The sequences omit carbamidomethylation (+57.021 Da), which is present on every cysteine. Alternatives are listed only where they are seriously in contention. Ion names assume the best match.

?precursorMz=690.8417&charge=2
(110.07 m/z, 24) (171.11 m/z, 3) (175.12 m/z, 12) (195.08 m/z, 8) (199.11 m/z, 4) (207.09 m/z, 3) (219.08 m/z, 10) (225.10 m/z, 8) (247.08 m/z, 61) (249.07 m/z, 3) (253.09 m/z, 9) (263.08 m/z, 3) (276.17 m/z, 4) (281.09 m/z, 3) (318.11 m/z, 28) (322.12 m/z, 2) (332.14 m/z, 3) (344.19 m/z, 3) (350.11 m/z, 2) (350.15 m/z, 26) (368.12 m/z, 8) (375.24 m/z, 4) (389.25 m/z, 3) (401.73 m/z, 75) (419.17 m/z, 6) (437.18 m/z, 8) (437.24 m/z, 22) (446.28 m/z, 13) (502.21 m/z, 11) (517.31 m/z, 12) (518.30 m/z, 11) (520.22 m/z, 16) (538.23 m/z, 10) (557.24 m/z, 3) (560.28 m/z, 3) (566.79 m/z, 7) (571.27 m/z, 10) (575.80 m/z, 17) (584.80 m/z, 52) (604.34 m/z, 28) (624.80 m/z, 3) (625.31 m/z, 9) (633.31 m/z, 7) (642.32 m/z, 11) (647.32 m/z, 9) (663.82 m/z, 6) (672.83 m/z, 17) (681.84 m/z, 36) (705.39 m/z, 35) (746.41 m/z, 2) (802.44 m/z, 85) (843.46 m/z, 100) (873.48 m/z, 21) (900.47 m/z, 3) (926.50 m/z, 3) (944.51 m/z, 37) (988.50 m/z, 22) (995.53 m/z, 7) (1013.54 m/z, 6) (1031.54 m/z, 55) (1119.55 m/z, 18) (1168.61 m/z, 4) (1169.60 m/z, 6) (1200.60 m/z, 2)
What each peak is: imm H 110.07, int(TP-CO) 171.11, y1+ 175.12, b2-H2O+ 195.08, int(TP) 199.11, int(HS-H2O) 207.09, int(HS) 225.10, int(DH) 253.09, b3-H2O+ 332.14, b3+ 350.15, y3+ 389.25, b4-H2O+ 419.17, b4+ 437.18, y4+ 518.30, b5-H2O+ 520.22, b5+ 538.23, y10-H2O++ 575.80, y10++ 584.80, y11-H2O++ 633.31, y11++ 642.32, precursor-H2O++ 681.84, y6+ 746.41, y7+ 843.46, y8-H2O+ 926.50, y8+ 944.51, y9-H2O+ 1013.54, y9+ 1031.54, y10+ 1168.61
Sequences that fit: {"PDHSTPVEETLR": "very strong, 99%"}
PTMs: none
Molecular formula: C58H93N17O22
Theoretical neutral mass: 1379.6681 Da
Error: +0.5 ppm
Intensity explained: 47%
Cleavages seen: 9 of 11
Organism: Homo sapiens
Observed mass: 1379.669 Da
Residues the ladder does not order: V7-E8, T10-L11

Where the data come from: Species: Homo sapiens. Ions fragmented via HCD.